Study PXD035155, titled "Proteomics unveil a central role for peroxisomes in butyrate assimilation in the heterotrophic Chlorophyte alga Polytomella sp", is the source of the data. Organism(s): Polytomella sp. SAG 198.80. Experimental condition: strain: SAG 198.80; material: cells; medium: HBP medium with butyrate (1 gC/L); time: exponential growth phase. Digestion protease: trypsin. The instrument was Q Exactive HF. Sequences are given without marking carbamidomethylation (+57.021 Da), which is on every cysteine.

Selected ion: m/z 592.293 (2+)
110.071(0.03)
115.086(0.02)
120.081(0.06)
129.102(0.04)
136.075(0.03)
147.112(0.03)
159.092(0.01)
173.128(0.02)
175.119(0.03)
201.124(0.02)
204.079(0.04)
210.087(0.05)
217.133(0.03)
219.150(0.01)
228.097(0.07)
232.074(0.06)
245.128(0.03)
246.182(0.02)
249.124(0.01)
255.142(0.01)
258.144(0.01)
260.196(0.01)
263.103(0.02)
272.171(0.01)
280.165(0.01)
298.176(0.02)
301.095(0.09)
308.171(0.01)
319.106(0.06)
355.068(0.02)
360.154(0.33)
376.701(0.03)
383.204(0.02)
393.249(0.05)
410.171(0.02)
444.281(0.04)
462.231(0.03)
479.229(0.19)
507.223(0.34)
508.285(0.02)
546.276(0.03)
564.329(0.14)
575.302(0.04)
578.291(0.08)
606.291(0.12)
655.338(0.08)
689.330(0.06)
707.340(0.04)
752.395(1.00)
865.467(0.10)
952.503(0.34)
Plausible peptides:
1) ACSLPFDFVK [99%]
Modified residues: only the fixed ones | Elemental formula: C55H82N12O15S | Neutral mass: 1182.571 Da | Cleavage: one end was not made by the enzyme | Residues the ladder does not order: A1-C2, F6-D7
Fragment annotation:
120.08  imm F
129.10  y1-18
147.11  y1
173.13  int(SL-28)
201.12  int(SL)
204.08  a2
217.13  int(PF-28)
232.07  b2
245.13  int(PF)
246.18  y2
263.10  int(FD)
280.17  int(SLP-18)
298.18  int(SLP)
301.10  b3-18
319.11  b3
360.15  int(PFD)
376.70  y6^2
393.25  y3
410.17  int(FDF)
507.22  int(PFDF)
606.29  int(PFDFV)
655.34  y5
752.40  y6
865.47  y7
952.50  y8